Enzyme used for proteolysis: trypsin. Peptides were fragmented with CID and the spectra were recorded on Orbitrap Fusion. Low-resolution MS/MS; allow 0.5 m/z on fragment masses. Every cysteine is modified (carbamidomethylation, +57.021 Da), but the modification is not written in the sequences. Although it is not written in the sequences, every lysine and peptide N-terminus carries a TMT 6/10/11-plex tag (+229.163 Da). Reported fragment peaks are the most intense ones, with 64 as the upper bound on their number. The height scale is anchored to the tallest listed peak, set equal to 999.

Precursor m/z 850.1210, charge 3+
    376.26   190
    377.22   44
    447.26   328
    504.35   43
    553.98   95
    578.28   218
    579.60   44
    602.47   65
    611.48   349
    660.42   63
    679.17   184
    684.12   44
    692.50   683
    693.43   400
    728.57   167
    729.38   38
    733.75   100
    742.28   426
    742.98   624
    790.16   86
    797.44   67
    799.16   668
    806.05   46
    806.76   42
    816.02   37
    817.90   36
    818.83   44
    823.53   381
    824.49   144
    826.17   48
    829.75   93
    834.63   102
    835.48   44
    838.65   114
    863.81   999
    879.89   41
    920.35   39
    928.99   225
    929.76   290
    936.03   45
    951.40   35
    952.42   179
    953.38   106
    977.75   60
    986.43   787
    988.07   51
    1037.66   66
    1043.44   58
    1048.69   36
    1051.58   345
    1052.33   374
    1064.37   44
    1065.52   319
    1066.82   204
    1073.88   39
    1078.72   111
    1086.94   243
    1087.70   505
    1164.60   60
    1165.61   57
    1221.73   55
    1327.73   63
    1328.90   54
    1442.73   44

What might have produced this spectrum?
LLGFHTHADYVLEMNMAK
Reliability: near certain, 99%
Next best: none

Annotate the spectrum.
y1 at 376.26, y1+i at 377.22, y2 at 447.26, b8(2+) at 553.98, y3 at 578.28, b9-18(2+) at 602.47, b9(2+) at 611.48, b4 at 660.42, y4 at 692.50, y4+i at 693.43, b11(2+) at 742.28, b12-18(2+) at 790.16, b5 at 797.44, b12(2+) at 799.16, y5 at 823.53, y5+i at 824.49, b13(2+) at 863.81, b14(2+) at 928.99, y14-18(2+) at 936.03, y6 at 952.42, y6+i at 953.38, b15(2+) at 986.43, b16(2+) at 1051.58, y7 at 1065.52, b17(2+) at 1086.94, y8 at 1164.60, b9 at 1221.73, y9 at 1327.73, y9+i at 1328.90, y10 at 1442.73

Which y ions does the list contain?
y1, y2, y3, y4, y5, y6, y7, y8, y9 and y10.